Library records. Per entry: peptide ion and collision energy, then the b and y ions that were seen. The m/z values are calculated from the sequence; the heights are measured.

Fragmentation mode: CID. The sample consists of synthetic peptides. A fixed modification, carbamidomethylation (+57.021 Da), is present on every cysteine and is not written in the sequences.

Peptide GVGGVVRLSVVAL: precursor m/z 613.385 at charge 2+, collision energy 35
pk 203.139 0.070 "y2"
pk 271.140 0.030 "b4"
pk 302.207 0.080 "y3"
pk 370.208 0.060 "b5"
pk 379.250 0.020 "y7²⁺"
pk 401.276 0.090 "y4"
pk 413.251 0.060 "b9²⁺"
pk 428.784 0.030 "y8²⁺"
pk 462.785 0.090 "b10²⁺"
pk 469.277 0.170 "b6"
pk 478.319 1.000 "y9²⁺"
pk 488.308 0.030 "y5"
pk 506.829 0.030 "y10²⁺"
pk 512.319 0.390 "b11²⁺"
pk 535.340 0.070 "y11²⁺"
pk 547.838 0.710 "b12²⁺"
pk 584.874 0.510 "y12²⁺"
pk 601.392 0.060 "y6"
pk 625.378 0.050 "b7"
pk 738.462 0.080 "b8"
pk 757.493 0.050 "y7"
pk 825.494 0.210 "b9"
pk 856.561 0.130 "y8"
pk 924.562 0.320 "b10"
pk 955.630 0.020 "y9"
pk 1023.631 0.240 "b11"
pk 1069.673 0.020 "y11"
pk 1094.668 0.020 "b12"

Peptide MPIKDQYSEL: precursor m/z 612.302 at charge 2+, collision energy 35
pk 229.101 0.010 "b2"
pk 261.145 0.030 "y2"
pk 342.185 0.130 "b3"
pk 348.177 0.050 "y3"
pk 438.718 0.010 "b7²⁺"
pk 470.280 0.050 "b4"
pk 482.234 0.030 "b8²⁺"
pk 498.256 0.020 "y8²⁺"
pk 511.240 0.050 "y4"
pk 546.782 1.000 "y9²⁺"
pk 585.307 0.050 "b5"
pk 639.298 0.020 "y5"
pk 713.365 0.070 "b6"
pk 754.325 0.030 "y6"
pk 876.428 0.170 "b7"
pk 882.420 0.110 "y7"
pk 963.460 0.180 "b8"
pk 995.504 0.100 "y8"
pk 1092.557 0.190 "y9"

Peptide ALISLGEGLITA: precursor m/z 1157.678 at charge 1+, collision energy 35
pk 498.329 0.010 "b5"
pk 555.350 0.010 "b6"
pk 603.335 0.020 "y6"
pk 660.356 0.070 "y7"
pk 684.393 0.060 "b7"
pk 741.414 0.140 "b8"
pk 773.440 0.040 "y8"
pk 854.498 0.750 "b9"
pk 860.472 0.060 "y9"
pk 967.582 1.000 "b10"
pk 973.556 0.020 "y10"
pk 1068.630 0.540 "b11"

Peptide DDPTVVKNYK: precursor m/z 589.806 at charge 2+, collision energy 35
pk 424.219 0.030 "y3"
pk 426.253 0.020 "y7²⁺"
pk 474.779 1.000 "y8²⁺"
pk 528.230 0.010 "b5"
pk 532.293 0.130 "y9²⁺"
pk 552.314 0.040 "y4"
pk 627.298 0.020 "b6"
pk 651.382 0.100 "y5"
pk 750.451 0.070 "y6"
pk 851.499 0.030 "y7"
pk 948.551 0.020 "y8"

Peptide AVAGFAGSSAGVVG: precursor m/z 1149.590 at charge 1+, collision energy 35
pk 517.277 0.010 "b6"
pk 574.298 0.020 "b7"
pk 576.299 0.010 "y7"
pk 633.320 0.040 "y8"
pk 661.330 0.050 "b8"
pk 704.357 0.020 "y9"
pk 748.362 0.040 "b9"
pk 819.400 0.090 "b10"
pk 876.421 0.140 "b11"
pk 908.447 0.050 "y11"
pk 975.489 0.920 "b12"
pk 979.484 0.010 "y12"
pk 1074.558 1.000 "b13"

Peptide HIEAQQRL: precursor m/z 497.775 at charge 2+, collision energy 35
pk 251.150 0.360 "b2"
pk 288.203 0.010 "y2"
pk 380.193 0.030 "b3"
pk 416.262 0.030 "y3"
pk 429.246 0.020 "y7²⁺"
pk 432.228 0.110 "b7²⁺"
pk 451.230 0.030 "b4"
pk 544.320 0.050 "y4"
pk 579.289 0.020 "b5"
pk 615.357 0.190 "y5"
pk 707.347 0.010 "b6"
pk 744.400 1.000 "y6"
pk 857.484 0.200 "y7"

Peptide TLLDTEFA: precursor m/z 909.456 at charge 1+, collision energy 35
pk 328.223 0.030 "b3"
pk 443.250 0.080 "b4"
pk 467.214 0.020 "y4"
pk 544.298 0.090 "b5"
pk 582.241 0.040 "y5"
pk 673.340 0.670 "b6"
pk 695.325 0.150 "y6"
pk 820.409 1.000 "b7"

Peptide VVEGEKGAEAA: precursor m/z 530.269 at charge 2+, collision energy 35
pk 161.092 0.050 "y2"
pk 199.144 0.250 "b2"
pk 290.135 0.030 "y3"
pk 328.187 0.070 "b3"
pk 361.172 0.020 "y4"
pk 385.208 0.040 "b4"
pk 418.193 0.040 "y5"
pk 431.201 0.110 "y9²⁺"
pk 450.227 0.090 "b9²⁺"
pk 480.735 0.100 "y10²⁺"
pk 485.746 1.000 "b10²⁺"
pk 514.251 0.110 "b5"
pk 546.288 0.050 "y6"
pk 642.346 0.060 "b6"
pk 675.331 0.240 "y7"
pk 699.367 0.020 "b7"
pk 732.352 0.300 "y8"
pk 770.404 0.110 "b8"
pk 861.395 0.840 "y9"
pk 899.447 0.360 "b9"
pk 960.463 0.030 "y10"
pk 970.484 0.050 "b10"

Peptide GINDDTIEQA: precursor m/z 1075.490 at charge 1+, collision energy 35
pk 347.156 0.010 "y3"
pk 515.210 0.070 "b5"
pk 561.288 0.040 "y5"
pk 616.257 0.120 "b6"
pk 676.315 0.040 "y6"
pk 729.341 0.580 "b7"
pk 791.342 0.010 "y7"
pk 858.384 0.500 "b8"
pk 905.385 0.160 "y8"
pk 986.443 1.000 "b9"

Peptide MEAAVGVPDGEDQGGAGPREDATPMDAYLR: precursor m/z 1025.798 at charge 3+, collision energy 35
pk 332.127 0.010 "b3"
pk 403.165 0.010 "b4"
pk 502.233 0.020 "b5"
pk 522.303 0.020 "y4"
pk 559.254 0.040 "b6"
pk 658.323 0.080 "b7"
pk 796.380 0.020 "y14²⁺"
pk 888.920 0.010 "y17²⁺"
pk 952.950 0.040 "y18²⁺"
pk 1010.463 0.010 "y19²⁺"
pk 1103.495 0.060 "y21²⁺"
pk 1209.535 1.000 "y23²⁺"
pk 1259.069 0.060 "y24²⁺"
pk 1287.580 0.400 "y25²⁺"
pk 1337.114 0.070 "y26²⁺"
pk 1372.633 0.020 "y27²⁺"
pk 1408.151 0.020 "y28²⁺"

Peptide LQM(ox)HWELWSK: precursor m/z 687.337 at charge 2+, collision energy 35
pk 234.145 0.276 "y2"
pk 242.150 0.241 "b2"
pk 356.665 0.034 "b5²⁺"
pk 389.185 0.138 "b3"
pk 420.224 0.448 "y3"
pk 421.187 0.069 "b6²⁺"
pk 493.248 0.103 "y7²⁺"
pk 526.244 0.276 "b4"
pk 533.308 0.621 "y4"
pk 566.766 0.793 "y8²⁺"
pk 570.768 0.069 "b8²⁺"
pk 614.284 0.103 "b9²⁺"
pk 630.795 0.172 "y9²⁺"
pk 662.351 0.448 "y5"
pk 712.324 0.172 "b5"
pk 841.366 0.621 "b6"
pk 848.430 0.828 "y6"
pk 954.450 0.621 "b7"
pk 985.489 1.000 "y7"
pk 1132.524 0.896 "y8"
pk 1140.530 0.689 "b8"
pk 1227.562 0.276 "b9"